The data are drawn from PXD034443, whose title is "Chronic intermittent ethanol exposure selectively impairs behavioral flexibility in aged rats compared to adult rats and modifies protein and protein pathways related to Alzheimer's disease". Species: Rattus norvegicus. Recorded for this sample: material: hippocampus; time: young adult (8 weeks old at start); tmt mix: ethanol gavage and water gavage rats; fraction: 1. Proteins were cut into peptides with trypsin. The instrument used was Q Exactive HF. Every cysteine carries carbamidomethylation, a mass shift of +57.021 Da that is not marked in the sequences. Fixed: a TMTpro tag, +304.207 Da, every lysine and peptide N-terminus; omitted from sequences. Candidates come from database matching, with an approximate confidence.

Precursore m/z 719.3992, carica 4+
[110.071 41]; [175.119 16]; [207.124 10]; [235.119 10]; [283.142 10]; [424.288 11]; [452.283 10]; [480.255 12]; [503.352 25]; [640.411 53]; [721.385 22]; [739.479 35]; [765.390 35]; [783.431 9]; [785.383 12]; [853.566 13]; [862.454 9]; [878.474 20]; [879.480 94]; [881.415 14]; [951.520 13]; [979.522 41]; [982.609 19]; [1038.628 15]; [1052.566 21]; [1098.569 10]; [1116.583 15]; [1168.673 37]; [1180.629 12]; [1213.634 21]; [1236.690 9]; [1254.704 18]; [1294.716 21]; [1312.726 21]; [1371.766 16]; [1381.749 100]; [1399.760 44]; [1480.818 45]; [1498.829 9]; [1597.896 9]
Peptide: VVHVLEGESGSVVVQTAPGQVVSHR (highly likely)
Molecular formula: C119[13C]7H209N35[15N]2O39
Theoretical neutral mass: 2873.5684 Da
Precursor mass error: -0.2 ppm
Backbone bonds with an ion: 7 of 24
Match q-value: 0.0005
Protein match: Hyaluronan and proteoglycan link protein 4 (Hapln4, A0ABK0LGA2)
Species: Rattus norvegicus
Precursor neutral mass: 2873.568 Da
Residues the ladder does not order: V1-V2, L5-G7, E8-S9, G10-A17, P18-H24
Peak identities:
  110.071 imm(H)
  175.119 y1
  283.142 int PGQ
  503.352 b2
  640.411 b3
  739.479 b4
  862.454 y8-NH3
  879.480 y8
  1038.628 b7
  1236.690 b9-H2O
  1254.704 b9